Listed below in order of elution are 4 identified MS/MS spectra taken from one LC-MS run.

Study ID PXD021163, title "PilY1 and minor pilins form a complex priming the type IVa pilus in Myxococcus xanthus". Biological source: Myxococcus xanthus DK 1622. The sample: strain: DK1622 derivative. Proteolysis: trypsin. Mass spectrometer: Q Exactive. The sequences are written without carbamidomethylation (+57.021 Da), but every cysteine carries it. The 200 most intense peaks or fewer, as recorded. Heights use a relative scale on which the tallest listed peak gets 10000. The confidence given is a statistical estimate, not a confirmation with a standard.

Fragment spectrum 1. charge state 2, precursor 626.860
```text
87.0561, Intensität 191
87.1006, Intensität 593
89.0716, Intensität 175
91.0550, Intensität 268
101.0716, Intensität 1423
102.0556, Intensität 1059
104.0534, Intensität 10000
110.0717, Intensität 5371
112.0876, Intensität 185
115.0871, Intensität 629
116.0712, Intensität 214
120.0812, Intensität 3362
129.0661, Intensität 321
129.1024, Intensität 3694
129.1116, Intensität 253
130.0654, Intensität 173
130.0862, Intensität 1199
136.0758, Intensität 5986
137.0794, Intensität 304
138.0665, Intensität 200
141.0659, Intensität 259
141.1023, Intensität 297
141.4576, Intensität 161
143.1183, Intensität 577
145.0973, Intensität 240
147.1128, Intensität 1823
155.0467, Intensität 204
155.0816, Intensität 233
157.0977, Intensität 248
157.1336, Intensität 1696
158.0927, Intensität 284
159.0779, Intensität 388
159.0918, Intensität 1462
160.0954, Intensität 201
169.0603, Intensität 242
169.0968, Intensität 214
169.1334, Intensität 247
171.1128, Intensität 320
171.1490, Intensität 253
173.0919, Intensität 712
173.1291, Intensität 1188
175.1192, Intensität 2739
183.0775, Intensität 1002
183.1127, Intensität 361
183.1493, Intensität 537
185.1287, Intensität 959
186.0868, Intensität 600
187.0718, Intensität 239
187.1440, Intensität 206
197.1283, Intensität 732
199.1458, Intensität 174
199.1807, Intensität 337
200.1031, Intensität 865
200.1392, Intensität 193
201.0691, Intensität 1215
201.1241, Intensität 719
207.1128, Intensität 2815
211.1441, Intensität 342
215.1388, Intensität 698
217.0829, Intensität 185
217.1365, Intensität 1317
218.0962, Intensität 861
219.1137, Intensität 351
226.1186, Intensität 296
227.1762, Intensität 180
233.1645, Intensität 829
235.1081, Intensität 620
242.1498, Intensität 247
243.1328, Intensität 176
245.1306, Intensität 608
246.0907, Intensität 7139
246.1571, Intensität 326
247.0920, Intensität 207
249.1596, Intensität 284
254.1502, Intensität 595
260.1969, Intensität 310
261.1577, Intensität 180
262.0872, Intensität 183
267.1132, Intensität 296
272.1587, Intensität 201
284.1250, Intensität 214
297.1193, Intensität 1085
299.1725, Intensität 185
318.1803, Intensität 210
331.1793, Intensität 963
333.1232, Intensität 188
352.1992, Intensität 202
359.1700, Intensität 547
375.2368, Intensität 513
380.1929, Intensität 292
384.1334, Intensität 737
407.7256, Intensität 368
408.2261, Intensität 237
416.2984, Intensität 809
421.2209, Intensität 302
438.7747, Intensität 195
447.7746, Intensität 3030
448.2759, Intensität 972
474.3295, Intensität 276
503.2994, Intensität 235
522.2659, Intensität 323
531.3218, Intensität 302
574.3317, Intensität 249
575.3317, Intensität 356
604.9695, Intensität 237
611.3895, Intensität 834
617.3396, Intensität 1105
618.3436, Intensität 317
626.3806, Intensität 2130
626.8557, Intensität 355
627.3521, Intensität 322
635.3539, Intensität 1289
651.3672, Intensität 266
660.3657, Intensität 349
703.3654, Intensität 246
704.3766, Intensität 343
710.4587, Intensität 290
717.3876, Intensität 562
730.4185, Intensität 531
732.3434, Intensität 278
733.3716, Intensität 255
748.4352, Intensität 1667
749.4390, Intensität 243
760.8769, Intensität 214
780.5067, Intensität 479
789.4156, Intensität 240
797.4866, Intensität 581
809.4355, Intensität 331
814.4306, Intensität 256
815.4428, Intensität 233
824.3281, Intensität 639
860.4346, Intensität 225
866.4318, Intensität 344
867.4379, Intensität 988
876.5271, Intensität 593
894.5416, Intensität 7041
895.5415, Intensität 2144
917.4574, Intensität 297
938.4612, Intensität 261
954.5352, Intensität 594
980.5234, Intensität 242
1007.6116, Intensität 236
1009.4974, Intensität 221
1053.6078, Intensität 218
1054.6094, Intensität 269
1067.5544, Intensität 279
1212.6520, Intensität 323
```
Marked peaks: 147.1128 y1 +K; 260.1969 y2 +L; 474.3295 y4 +TL; 611.3895 y5 +H; 710.4587 y6 +V; 797.4866 y7 +S; 894.5416 y8 +P; 447.7746 y8^2; 246.0907 b3 +GGM; 129.1024 y1-18; 130.0862 y1-17; 876.5271 y8-18; 87.0561 a2; 218.0962 a3; 626.8557 p^2; 352.1992 int HTL; 421.2209 int PSVH; 522.2659 int PSVHT; 635.3539 int PSVHTL; 104.0534 imm M; 110.0717 imm H; 247.0920 b3 iso1; 448.2759 y8^2 iso1; 627.3521 p^2 iso1; 895.5415 y8 iso1
Proposed peptide: GGMLPSVHTLLK
Estimated confidence: 99%
Other candidates: nothing close
Bond coverage: 8 of 11

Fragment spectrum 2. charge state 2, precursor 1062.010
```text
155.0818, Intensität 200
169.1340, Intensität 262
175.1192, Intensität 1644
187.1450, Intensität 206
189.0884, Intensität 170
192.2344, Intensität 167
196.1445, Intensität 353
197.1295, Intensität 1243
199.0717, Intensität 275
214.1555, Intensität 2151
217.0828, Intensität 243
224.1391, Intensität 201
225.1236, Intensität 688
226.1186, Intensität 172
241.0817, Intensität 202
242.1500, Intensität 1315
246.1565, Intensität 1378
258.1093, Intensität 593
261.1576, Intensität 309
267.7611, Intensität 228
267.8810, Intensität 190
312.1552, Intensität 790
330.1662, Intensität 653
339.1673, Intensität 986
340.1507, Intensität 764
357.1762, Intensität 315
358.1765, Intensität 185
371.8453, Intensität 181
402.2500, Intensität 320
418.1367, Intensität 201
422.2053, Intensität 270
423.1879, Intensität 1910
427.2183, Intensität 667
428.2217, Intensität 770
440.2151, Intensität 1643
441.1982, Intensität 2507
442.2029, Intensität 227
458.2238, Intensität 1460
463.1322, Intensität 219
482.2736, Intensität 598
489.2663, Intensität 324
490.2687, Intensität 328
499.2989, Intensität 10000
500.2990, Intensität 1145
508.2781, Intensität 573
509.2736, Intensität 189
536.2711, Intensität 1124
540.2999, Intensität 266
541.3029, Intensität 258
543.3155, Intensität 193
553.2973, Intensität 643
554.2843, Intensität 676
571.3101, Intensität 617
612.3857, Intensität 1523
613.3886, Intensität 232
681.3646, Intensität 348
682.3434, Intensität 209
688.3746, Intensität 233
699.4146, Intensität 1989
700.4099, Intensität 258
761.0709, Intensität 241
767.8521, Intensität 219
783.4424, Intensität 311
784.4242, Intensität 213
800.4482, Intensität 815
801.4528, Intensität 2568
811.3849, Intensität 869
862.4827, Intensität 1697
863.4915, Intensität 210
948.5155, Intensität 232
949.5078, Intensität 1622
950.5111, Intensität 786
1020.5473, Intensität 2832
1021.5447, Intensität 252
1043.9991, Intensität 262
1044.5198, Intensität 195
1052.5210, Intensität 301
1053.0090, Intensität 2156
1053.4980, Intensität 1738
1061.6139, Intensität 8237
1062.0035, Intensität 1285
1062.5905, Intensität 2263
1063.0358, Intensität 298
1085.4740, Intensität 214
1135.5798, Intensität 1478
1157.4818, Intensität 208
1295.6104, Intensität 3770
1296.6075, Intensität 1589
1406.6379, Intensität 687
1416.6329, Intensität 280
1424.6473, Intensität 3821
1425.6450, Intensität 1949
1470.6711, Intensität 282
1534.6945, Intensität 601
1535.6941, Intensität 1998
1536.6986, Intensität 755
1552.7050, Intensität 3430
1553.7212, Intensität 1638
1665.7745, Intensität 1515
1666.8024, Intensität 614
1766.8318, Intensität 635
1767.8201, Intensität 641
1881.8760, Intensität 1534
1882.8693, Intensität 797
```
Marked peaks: 175.1192 y1 +R; 246.1565 y2 +A; 402.2500 y4 +GV; 499.2989 y5 +P; 612.3857 y6 +L; 699.4146 y7 +S; 862.4827 y8 +Y; 949.5078 y9 +S; 1020.5473 y10 +A; 1135.5798 y11 +D; 1295.6104 y12 +C; 1424.6473 y13 +E; 1552.7050 y14 +Q; 1665.7745 y15 +L; 1766.8318 y16 +T; 1881.8760 y17 +D; 242.1500 b2 +QI; 357.1762 b3 +D; 458.2238 b4 +T; 571.3101 b5 +L; 482.2736 y5-17; 1406.6379 y13-18; 1534.6945 y14-18; 1535.6941 y14-17; 767.8521 y14-18^2; 224.1391 b2-18; 225.1236 b2-17; 339.1673 b3-18; 340.1507 b3-17; 440.2151 b4-18; 441.1982 b4-17; 553.2973 b5-18; 554.2843 b5-17; 681.3646 b6-18; 682.3434 b6-17; 811.3849 b7-17; 1157.4818 b10-17; 214.1555 a2; 543.3155 a5; 1053.0090 p-18^2; 1053.4980 p-17^2; 1062.0035 p^2; 155.0818 int PG; 189.0884 int DT-28; 199.0717 int DT-18; 217.0828 int DT; 258.1093 int QE; 312.1552 int IDT-18; 330.1662 int IDT; 418.1367 int QEC; 442.2029 b4-17 iso1; 500.2990 y5 iso1; 613.3886 y6 iso1; 863.4915 y8 iso1; 950.5111 y9 iso1; 1021.5447 y10 iso1; 1296.6075 y12 iso1; 1425.6450 y13 iso1; 1536.6986 y14-17 iso1; 1553.7212 y14 iso1; 1767.8201 y16 iso1; 1882.8693 y17 iso1
Proposed peptide: QIDTLQECDASYSLPGVAR
Estimated confidence: 99%
Other candidates: nothing close
Bond coverage: 16 of 18

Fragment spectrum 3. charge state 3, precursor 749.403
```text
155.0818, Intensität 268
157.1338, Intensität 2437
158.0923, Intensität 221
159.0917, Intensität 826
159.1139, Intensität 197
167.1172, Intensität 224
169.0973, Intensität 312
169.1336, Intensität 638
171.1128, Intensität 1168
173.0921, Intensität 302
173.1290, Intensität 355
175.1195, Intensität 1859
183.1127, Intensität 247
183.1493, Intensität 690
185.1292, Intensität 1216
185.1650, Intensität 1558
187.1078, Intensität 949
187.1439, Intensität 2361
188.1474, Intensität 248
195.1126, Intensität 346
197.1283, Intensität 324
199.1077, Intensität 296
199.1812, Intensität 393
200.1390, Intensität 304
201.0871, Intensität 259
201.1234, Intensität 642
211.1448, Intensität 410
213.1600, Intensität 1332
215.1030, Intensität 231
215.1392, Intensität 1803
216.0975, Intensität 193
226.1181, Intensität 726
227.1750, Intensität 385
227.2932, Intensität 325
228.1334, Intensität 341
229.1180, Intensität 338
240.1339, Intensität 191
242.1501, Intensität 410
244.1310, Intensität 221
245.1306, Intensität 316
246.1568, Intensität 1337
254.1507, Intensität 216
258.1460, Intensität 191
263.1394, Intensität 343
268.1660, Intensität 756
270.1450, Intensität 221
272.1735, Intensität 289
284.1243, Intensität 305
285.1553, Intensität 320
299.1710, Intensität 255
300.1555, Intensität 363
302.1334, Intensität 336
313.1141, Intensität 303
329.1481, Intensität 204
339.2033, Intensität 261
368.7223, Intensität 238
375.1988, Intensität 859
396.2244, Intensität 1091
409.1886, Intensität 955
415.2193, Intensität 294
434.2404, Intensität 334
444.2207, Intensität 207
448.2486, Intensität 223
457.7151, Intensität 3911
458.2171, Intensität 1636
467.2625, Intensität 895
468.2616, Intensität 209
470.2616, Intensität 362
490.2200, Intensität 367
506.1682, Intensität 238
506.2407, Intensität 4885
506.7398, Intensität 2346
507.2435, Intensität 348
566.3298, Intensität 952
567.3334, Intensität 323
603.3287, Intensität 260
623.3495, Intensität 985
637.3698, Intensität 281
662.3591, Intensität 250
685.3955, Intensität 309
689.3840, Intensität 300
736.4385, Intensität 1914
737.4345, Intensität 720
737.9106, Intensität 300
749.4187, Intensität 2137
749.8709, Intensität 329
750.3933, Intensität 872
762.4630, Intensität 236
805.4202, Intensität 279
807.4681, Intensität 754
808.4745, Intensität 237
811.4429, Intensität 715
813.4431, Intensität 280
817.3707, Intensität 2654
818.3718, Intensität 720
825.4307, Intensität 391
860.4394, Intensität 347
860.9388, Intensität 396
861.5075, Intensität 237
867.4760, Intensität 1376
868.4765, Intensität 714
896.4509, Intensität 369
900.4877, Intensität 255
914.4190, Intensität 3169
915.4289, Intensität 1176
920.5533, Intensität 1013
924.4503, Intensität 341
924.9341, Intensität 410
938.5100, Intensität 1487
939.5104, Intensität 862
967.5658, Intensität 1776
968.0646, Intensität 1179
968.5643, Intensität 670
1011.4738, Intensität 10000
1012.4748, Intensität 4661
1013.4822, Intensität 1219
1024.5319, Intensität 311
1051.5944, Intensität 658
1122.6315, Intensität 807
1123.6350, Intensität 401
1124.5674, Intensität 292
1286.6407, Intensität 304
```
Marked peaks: 175.1195 y1 +R; 246.1568 y2 +A; 375.1988 y3 +E; 490.2200 y4 +D; 817.3707 y7 +PTE; 409.1886 y7^2; 914.4190 y8 +P; 457.7151 y8^2; 1011.4738 y9 +P; 506.2407 y9^2; 1124.5674 y10 +L; 185.1292 b2 +AL; 339.2033 b4 +PG; 807.4681 b9; 920.5533 b10 +L; 1051.5944 b11 +M; 1122.6315 b12 +A; 158.0923 y1-17; 167.1172 b2-18; 157.1338 a2; 155.0818 int PG; 171.1128 int GL; 173.0921 int EA-28; 183.1493 int LP-28; 195.1126 int PP; 199.1077 int PT; 201.0871 int EA; 211.1448 int LP; 228.1334 int AVG; 242.1501 int LQ; 245.1306 int LM; 268.1660 int LPG; 299.1710 int GLQ; 396.2244 int PGLQ; 467.2625 int PGLQA; 566.3298 int PGLQAV; 458.2171 y8^2 iso1; 468.2616 int PGLQA iso1; 506.7398 y9^2 iso1; 507.2435 y9^2 iso2; 567.3334 int PGLQAV iso1; 808.4745 b9 iso1; 818.3718 y7 iso1; 915.4289 y8 iso1; 1012.4748 y9 iso1; 1013.4822 y9 iso2; 1123.6350 b12 iso1
Proposed peptide: ALPGLQAVGLMALPPPTEDEAR
Estimated confidence: 98%
Other candidates: nothing close
Bond coverage: 13 of 21

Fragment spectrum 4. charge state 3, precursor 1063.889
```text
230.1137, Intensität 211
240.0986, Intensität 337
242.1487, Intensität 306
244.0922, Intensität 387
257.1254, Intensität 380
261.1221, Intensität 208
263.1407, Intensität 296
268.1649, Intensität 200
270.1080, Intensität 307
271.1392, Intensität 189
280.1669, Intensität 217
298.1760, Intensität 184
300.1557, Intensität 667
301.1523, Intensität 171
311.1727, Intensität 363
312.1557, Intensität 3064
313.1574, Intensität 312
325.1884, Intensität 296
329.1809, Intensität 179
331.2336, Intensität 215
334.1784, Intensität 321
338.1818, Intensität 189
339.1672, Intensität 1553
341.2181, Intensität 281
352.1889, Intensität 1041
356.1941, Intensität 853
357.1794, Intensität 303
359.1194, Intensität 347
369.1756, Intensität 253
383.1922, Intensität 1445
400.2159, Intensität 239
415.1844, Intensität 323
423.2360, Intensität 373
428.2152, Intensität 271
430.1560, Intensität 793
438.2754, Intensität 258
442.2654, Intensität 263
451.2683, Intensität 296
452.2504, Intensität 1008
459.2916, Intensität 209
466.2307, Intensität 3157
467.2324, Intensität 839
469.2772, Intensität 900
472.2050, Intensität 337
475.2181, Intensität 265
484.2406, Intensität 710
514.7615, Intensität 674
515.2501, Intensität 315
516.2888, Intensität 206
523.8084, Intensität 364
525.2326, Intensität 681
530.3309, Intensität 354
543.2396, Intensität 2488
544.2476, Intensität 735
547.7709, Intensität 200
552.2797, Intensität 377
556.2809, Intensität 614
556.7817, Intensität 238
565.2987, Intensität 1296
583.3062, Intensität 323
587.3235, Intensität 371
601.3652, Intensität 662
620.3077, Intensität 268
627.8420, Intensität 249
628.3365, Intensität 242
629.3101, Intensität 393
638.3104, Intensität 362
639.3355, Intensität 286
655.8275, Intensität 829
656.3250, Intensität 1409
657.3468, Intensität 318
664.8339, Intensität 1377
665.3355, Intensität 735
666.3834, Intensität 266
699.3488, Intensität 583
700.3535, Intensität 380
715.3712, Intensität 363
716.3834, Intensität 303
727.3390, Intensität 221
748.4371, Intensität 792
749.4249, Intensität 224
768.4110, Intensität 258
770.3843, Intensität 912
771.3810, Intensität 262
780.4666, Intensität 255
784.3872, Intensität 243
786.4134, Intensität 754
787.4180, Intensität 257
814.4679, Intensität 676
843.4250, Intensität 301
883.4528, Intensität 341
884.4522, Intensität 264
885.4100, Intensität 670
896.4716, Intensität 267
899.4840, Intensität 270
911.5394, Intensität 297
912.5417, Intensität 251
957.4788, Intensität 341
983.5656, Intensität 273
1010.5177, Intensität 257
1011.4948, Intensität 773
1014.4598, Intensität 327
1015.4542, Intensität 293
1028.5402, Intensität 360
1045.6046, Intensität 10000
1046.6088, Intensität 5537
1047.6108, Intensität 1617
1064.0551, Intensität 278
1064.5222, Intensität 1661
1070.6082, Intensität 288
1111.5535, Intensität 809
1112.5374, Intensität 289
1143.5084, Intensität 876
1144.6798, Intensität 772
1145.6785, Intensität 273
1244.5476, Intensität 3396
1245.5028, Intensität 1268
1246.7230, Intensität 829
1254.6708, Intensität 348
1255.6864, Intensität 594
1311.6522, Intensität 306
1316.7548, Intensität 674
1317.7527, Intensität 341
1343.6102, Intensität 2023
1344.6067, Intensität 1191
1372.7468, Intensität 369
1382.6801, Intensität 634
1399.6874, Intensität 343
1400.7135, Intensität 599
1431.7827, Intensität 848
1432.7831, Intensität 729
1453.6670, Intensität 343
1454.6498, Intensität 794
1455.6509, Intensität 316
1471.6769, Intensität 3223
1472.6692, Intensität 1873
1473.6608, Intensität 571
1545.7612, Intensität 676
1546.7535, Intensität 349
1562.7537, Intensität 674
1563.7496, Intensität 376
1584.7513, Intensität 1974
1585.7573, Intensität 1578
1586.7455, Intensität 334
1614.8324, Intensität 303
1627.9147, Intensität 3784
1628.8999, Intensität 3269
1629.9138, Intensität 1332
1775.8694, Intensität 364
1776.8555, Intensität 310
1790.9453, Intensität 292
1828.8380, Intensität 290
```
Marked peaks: 331.2336 y3 +ALK; 459.2916 y4 +Q; 530.3309 y5 +A; 601.3652 y6 +A; 748.4371 y7 +F; 1045.6046 y10 +PSL; 1144.6798 y11 +V; 1316.7548 y13 +AT; 1431.7827 y14 +D; 716.3834 y14^2; 1627.9147 y16 +PV; 814.4679 y16^2; 1790.9453 y17 +Y; 257.1254 b2 +QQ; 356.1941 b3 +V; 469.2772 b4 +L; 657.3468 b6 +ST; 843.4250 b7 +W; 957.4788 b8 +N; 1399.6874 b13; 1562.7537 b14 +Y; 442.2654 y4-17; 240.0986 b2-17; 338.1818 b3-18; 339.1672 b3-17; 451.2683 b4-18; 452.2504 b4-17; 639.3355 b6-18; 1010.5177 b9-18; 1011.4948 b9-17; 1111.5535 b10-18; 1112.5374 b10-17; 1311.6522 b12-17; 1382.6801 b13-17; 1545.7612 b14-17; 271.1392 int QAA; 280.1669 int TVP-18; 298.1760 int TVP; 301.1523 int ATQ; 312.1557 int PVD; 341.2181 int QVL; 383.1922 int PVDA; 475.2181 int YPVD; 484.2406 int PVDAT; 583.3062 int PVDATV; 313.1574 int PVD iso1; 1046.6088 y10 iso1; 1047.6108 y10 iso2; 1145.6785 y11 iso1; 1317.7527 y13 iso1; 1432.7831 y14 iso1; 1546.7535 b14-17 iso1; 1563.7496 b14 iso1
Proposed peptide: QQVLSTWNATQAAYPVDATVPSLFAAQALK
Estimated confidence: 99%
Other candidates: nothing close
Bond coverage: 17 of 29